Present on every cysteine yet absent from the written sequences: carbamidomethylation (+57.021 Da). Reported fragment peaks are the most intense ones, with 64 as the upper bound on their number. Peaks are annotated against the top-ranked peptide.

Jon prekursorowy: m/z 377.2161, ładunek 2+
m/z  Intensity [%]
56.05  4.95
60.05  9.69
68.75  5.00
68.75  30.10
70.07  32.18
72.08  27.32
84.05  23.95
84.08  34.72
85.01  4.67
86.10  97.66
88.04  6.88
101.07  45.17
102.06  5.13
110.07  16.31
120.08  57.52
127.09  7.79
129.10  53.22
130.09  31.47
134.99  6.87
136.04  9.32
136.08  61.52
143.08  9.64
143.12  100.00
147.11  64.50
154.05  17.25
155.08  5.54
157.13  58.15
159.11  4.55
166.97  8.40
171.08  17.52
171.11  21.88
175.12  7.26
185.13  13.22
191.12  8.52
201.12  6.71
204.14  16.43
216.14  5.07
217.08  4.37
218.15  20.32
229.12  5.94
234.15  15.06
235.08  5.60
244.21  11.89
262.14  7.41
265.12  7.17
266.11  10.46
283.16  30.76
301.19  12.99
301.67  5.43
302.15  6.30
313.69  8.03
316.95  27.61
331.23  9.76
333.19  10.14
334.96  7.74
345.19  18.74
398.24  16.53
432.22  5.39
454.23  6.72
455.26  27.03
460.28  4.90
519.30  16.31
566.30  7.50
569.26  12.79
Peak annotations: 147.11 [y1 +K] | 204.14 [y2 +G] | 301.19 [y3 +P] | 398.24 [y4 +P] | 455.26 [y5 +G] | 171.11 [b2 +GL] | 129.10 [y1-H2O] | 130.09 [y1-NH3] | 143.12 [a2] | 70.07 [imm(P)] | 84.05 [imm(Q-NH3)] | 84.08 [imm(K-NH3)] | 86.10 [imm(L/I)] | 101.07 [imm(Q)]
Proposed peptide: GLQGPPGK
Assignment confidence: very high, 99%
Formula: C33H56N10O10; Calculated mass: 752.4181 Da; Intensity explained: 46%; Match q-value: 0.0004

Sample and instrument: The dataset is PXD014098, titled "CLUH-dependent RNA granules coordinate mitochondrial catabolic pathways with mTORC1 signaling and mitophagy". The biological material was derived from Mus musculus. The protease used was trypsin. Recorded with HCD fragmentation (instrument: Q Exactive).